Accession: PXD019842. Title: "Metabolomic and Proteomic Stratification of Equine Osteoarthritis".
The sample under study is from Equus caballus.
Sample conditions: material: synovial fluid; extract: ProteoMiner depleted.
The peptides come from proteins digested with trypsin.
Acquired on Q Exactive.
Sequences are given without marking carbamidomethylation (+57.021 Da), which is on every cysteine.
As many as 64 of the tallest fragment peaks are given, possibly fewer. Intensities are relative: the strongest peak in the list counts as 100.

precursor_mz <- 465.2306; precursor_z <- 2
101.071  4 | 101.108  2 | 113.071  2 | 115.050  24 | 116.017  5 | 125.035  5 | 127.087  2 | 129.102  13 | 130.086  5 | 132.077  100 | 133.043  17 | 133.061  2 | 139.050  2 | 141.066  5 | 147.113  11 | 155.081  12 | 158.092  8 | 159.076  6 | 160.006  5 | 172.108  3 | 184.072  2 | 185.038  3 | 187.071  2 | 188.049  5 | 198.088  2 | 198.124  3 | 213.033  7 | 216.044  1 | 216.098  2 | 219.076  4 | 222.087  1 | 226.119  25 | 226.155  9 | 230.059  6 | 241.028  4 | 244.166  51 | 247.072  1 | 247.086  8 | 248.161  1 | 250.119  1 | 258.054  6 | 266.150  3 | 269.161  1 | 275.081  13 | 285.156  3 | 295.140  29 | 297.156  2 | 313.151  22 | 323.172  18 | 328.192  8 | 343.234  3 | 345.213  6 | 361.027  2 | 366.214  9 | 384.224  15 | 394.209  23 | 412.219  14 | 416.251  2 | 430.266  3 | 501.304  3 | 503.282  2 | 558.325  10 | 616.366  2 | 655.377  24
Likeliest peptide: NCPGASVPK
Match probability: 99%
Could also be: nothing close
Chemical formula: C38H64N12O13S
Calculated monoisotopic mass: 928.4437 Da
Mass error: +3.2 ppm
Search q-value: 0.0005
Source protein: Collagen type I alpha 1 chain (COL1A1, A0A9L0RB71)
Position in protein: 72-80
Taxon: Equus caballus
Precursor neutral mass: 928.447 Da
Fragment ions: 147.113: y1+, 244.166: y2+, 343.234: y3+, 430.266: y4+, 501.304: y5+, 558.325: y6+, 655.377: y7+, 328.192: y7++, 275.081: b2+, 129.102: y1-H2O+, 130.086: y1-NH3+, 226.155: y2-H2O+, 258.054: b2-NH3+, 247.086: a2+, 198.088: internal GAS-H2O, 216.098: internal GAS, 226.119: internal PGA, 313.151: internal PGAS, 412.219: internal PGASV, 101.108: imm(K), 133.043: imm(C(cam))